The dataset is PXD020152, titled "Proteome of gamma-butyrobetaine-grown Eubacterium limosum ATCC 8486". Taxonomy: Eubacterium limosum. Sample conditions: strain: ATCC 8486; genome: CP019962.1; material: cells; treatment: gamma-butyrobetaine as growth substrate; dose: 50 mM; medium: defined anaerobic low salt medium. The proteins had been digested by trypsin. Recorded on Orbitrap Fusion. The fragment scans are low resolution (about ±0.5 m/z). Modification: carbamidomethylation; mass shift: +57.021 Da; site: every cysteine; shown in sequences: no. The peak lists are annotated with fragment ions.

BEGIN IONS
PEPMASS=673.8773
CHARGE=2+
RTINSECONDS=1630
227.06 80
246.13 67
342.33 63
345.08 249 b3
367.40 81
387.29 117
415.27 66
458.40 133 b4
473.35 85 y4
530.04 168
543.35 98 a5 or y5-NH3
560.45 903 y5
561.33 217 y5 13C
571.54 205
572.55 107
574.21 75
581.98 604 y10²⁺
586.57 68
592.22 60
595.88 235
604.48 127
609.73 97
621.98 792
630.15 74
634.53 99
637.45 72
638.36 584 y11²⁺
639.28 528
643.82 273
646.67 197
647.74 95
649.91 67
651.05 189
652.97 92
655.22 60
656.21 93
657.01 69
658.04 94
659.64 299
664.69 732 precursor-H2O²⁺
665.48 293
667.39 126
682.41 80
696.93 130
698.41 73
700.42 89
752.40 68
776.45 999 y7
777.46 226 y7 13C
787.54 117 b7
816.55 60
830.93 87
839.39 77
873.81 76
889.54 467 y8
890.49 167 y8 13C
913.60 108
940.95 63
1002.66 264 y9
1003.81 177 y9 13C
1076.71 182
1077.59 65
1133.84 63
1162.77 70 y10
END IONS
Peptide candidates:
1. ALCLITDSGLKR, probability 0.99
Modified residues: only the fixed ones
Chemical formula: C57H103N17O18S
Calculated monoisotopic mass: 1345.7388 Da
Precursor error: +0.9 ppm
Intensity explained: 49%
Backbone bonds with an ion: 7 of 11
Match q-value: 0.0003
Precursor neutral mass: 1345.740 Da